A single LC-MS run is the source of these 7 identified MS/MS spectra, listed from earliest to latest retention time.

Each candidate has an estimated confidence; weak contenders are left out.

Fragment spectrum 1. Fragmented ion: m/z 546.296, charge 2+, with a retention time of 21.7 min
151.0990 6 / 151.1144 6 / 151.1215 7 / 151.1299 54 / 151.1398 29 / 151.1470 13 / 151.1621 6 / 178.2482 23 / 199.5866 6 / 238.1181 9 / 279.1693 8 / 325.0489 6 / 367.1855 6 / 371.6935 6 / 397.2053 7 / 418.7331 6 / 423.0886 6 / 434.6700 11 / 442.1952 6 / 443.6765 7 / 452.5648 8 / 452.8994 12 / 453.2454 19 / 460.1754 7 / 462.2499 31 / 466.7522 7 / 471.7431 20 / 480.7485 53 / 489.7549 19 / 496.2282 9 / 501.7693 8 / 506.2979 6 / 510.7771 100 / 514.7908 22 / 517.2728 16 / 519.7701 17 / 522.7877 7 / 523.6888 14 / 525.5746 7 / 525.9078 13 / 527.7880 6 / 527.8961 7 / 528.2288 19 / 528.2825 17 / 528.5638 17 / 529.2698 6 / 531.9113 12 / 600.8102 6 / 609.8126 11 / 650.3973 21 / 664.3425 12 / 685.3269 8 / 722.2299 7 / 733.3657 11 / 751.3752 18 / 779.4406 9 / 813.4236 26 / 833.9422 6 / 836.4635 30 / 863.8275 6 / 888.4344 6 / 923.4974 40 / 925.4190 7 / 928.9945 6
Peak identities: y2 279.1693; y5 650.3973; y6 779.4406; y7 836.4635; y7^2 418.7331; y8 923.4974; y8^2 462.2499; y9^2 510.7771; b5 442.1952; b7 685.3269; b8 813.4236; b9^2 480.7485; y8-H2O^2 453.2454; y9-H2O^2 501.7693; b3-H2O 238.1181; b9-H2O^2 471.7431
Candidate: APSGESRKFL
Estimated confidence: 0.99
Close rivals: none
Elemental formula: C48H78N14O15 | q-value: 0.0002 | Order not shown by the fragments: S6-R7

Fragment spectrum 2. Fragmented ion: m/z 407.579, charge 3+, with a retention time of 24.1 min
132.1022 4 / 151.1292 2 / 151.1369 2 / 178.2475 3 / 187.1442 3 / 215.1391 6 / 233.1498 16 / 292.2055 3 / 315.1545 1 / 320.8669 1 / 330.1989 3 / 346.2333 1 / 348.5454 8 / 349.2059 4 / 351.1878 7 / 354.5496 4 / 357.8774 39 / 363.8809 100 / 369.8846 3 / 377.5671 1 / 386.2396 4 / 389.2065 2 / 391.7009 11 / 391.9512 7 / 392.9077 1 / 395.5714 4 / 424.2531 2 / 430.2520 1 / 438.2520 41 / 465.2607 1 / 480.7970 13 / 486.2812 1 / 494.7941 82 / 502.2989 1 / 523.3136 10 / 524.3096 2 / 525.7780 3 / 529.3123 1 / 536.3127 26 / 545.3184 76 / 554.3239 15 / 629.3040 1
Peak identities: y1 132.1022; y2 233.1498; y3 346.2333; y10^3 369.8846; b8^2 438.2520; b9^2 494.7941; b10^2 545.3184; y2-H2O 215.1391; b9-NH3^2 486.2812
Candidate: LPRGSRAHITL
Estimated confidence: 0.90
Close rivals: none
Elemental formula: C53H93N19O14 | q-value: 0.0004 | Order not shown by the fragments: P2-H8

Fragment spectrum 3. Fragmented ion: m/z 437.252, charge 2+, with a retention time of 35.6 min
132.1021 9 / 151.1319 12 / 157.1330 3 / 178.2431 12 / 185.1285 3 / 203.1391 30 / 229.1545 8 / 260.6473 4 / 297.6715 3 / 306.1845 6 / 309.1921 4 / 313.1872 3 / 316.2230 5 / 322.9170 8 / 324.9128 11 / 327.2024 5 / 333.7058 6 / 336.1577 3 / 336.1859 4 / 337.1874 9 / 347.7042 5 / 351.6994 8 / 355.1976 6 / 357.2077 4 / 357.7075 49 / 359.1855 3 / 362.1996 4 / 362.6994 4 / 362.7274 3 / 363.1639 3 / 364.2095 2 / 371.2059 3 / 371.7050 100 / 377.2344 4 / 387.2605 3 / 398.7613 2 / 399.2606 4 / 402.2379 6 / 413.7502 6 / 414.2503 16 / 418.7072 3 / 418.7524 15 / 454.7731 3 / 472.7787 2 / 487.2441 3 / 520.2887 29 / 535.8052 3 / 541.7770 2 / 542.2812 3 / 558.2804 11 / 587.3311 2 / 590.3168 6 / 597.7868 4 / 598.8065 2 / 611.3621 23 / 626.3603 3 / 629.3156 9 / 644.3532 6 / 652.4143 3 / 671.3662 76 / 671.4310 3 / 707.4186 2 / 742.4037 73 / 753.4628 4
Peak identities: y1 132.1021; y2 203.1391; y3 316.2230; y4 387.2605; b3 359.1855; b5 487.2441; b6 558.2804; b7 671.3662; b7^2 336.1859; b8 742.4037; b8^2 371.7050; y2-H2O 185.1285; b8-H2O^2 362.6994; int(GAAL) 313.1872; int(AALA) 327.2024
Candidate: MARGAALAL
Estimated confidence: 0.99
Close rivals: none
Elemental formula: C37H68N12O10S | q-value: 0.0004 | Order not shown by the fragments: M1-R3, G4-A5

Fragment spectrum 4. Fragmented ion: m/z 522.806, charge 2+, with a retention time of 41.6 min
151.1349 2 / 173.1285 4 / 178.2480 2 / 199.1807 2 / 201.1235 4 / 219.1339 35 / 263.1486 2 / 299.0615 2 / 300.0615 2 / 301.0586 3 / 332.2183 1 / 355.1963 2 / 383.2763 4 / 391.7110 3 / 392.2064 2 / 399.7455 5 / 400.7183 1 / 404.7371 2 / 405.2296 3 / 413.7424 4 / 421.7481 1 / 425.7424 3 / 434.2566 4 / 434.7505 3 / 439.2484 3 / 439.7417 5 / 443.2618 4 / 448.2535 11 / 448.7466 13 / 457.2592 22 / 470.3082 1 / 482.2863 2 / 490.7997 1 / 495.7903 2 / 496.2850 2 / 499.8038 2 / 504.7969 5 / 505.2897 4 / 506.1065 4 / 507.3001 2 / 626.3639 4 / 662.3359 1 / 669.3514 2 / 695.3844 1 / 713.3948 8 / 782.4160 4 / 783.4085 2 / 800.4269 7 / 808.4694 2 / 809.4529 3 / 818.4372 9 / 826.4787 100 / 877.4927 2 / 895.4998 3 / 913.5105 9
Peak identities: y2 219.1339; y3 332.2183; y6 662.3359; y7 818.4372; b3 383.2763; b5 626.3639; b6 713.3948; b7 826.4787; b7^2 413.7424; b8 913.5105; b8^2 457.2592; y2-H2O 201.1235; y7-H2O 800.4269; y7-H2O^2 400.7183; b6-H2O 695.3844; b7-H2O 808.4694; b7-NH3 809.4529; b7-H2O^2 404.7371; b7-NH3^2 405.2296; b8-H2O 895.4998; b8-H2O^2 448.2535; b8-NH3^2 448.7466; a2 199.1807
Candidate: IIRENSISL
Estimated confidence: 0.99
Close rivals: none
Elemental formula: C45H81N13O15 | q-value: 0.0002 | Order not shown by the fragments: E4-N5

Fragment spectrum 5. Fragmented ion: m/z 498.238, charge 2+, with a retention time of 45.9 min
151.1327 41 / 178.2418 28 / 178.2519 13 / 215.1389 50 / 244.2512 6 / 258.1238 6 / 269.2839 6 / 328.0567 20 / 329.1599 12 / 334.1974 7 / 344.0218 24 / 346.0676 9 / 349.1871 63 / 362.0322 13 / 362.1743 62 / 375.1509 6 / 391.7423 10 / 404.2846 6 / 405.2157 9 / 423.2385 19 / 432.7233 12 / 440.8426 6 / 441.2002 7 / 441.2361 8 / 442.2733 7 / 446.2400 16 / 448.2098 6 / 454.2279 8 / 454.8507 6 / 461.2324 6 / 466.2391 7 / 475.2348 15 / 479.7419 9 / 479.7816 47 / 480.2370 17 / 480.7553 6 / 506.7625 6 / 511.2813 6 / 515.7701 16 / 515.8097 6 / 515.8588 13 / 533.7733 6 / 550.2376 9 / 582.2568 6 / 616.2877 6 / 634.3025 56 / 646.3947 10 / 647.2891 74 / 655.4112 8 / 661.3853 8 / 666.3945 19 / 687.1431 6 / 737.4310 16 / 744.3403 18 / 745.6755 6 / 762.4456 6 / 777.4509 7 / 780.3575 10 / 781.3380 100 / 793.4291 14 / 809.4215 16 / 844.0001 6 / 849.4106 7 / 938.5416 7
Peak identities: y2 215.1389; y3 362.1743; y5 550.2376; y6 647.2891; y7 744.3403; b4 349.1871; b5 446.2400; b7 634.3025; b8 781.3380; b7-H2O 616.2877; parent-CH4SO^2 466.2391
Candidate: GPPPPGMM[+15.9949]PV
Estimated confidence: 0.99
Close rivals: none
Elemental formula: C44H70N10O12S2 | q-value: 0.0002 | Order not shown by the fragments: G1-P3, G6-M7, P9-V10

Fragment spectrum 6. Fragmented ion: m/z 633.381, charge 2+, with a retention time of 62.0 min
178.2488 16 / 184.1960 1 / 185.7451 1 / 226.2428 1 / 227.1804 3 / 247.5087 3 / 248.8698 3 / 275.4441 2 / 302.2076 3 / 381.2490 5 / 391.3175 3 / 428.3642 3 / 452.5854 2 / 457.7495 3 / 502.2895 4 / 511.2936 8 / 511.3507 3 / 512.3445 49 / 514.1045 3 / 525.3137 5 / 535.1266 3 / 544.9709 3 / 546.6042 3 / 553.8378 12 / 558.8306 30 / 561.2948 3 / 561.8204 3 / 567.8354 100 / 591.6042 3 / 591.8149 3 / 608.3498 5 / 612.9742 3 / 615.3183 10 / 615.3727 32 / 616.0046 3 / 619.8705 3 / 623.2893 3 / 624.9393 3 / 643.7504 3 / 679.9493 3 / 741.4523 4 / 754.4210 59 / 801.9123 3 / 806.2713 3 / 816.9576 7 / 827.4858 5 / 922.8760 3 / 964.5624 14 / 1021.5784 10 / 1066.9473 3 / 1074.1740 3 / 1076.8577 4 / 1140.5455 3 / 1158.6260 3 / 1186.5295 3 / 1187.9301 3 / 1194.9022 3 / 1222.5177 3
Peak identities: y3 302.2076; y5 512.3445; y7 741.4523; b5 525.3137; b7 754.4210; b9 964.5624; b10 1021.5784; b10^2 511.2936; b11^2 567.8354; b6-H2O 608.3498; b10-H2O^2 502.2895; b11-H2O^2 558.8306; int(PLGL) 381.2490
Candidate: SPRALTQPLGLL
Estimated confidence: 0.90
Close rivals: none
Elemental formula: C57H100N16O16 | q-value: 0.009 | Order not shown by the fragments: S1-L5, T6-Q7, P8-L9

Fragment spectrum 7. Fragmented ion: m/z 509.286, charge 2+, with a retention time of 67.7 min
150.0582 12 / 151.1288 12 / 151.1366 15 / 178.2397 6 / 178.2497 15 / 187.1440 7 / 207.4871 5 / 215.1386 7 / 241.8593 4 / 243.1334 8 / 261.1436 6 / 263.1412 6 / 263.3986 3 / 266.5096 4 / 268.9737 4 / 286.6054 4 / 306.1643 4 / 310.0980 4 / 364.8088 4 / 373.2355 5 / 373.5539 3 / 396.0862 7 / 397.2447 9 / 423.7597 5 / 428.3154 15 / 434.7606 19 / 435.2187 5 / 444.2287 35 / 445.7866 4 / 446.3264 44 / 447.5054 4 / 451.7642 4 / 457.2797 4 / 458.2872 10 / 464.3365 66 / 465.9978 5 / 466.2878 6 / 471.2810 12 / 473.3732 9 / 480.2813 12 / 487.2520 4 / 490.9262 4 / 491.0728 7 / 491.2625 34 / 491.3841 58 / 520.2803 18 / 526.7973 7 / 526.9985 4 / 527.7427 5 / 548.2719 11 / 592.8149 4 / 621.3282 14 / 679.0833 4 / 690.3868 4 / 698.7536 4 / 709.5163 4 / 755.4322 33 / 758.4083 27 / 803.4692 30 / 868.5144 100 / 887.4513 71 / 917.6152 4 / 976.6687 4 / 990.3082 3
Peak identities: y1 150.0582; y2 263.1412; y5 520.2803; y6 621.3282; b4 397.2447; b8 755.4322; b9 868.5144; b5-H2O 480.2813
Candidate: SPIVTSGLIM
Estimated confidence: 0.90
Close rivals: none
Elemental formula: C45H80N10O14S | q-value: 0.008 | Order not shown by the fragments: S1-V4, S6-L8

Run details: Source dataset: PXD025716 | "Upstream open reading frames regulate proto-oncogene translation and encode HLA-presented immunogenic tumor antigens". Organism of origin: Homo sapiens. HLA class I immunoaffinity purification with pan-HLA antibody W6/32 from CD34-enriched progenitor cells; peptides separated on 25 cm PepMap nano-LC column, 90 min gradient, Orbitrap Fusion Lumos, data-dependent top-speed CID, m/z 400–650. Sample details: material: CD34-enriched hematopoietic progenitor cells from mobilized blood; clinical group: benign (no hematological malignancy); extract: HLA class I peptides (W6/32 immunoaffinity); method: nano-LC-MS/MS, Orbitrap Fusion Lumos, CID, positive. Enzyme: none (no digestion step). Which fragmentation method? CID.